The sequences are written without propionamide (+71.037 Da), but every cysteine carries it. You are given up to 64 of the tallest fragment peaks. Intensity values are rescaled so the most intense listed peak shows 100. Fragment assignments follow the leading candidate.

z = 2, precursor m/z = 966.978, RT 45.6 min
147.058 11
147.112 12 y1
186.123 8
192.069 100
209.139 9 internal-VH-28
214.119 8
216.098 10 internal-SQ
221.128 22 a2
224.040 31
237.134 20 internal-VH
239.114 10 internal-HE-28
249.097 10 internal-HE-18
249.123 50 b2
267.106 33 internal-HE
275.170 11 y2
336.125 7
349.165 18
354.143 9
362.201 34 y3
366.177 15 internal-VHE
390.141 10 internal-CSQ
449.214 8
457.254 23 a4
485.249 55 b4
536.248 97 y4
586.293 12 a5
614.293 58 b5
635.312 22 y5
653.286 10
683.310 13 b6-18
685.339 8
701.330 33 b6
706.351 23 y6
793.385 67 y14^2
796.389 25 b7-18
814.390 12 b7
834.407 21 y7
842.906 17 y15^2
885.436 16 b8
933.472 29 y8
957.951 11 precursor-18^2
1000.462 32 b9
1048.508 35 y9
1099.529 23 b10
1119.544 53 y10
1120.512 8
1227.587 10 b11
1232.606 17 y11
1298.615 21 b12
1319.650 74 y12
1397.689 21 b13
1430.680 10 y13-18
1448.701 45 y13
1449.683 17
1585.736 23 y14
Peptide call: TFVHESLADVQAVCSQK
Conf.: 99%
Monoisotopic mass: 1931.9411 Da
Intensity explained: 83%
Bonds covered: 15 of 16
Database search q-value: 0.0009
Source protein: Ribonuclease pancreatic (RNASE1, P61823)
Residues: 71-87
Residues whose order the peaks leave open: T1-F2

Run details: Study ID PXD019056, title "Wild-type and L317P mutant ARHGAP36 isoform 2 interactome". Derived from Mus musculus. The sample: strain: NIH-3T3; material: fibroblast cells; treatment: retroviral transduction of ARHGAP36-LAP; time: 24 hours after transduction; medium: DMEM with 10% calf serum; extract: LAP tandem affinity purification (anti-GFP and S-protein beads), on-bead digest. Enzyme: trypsin.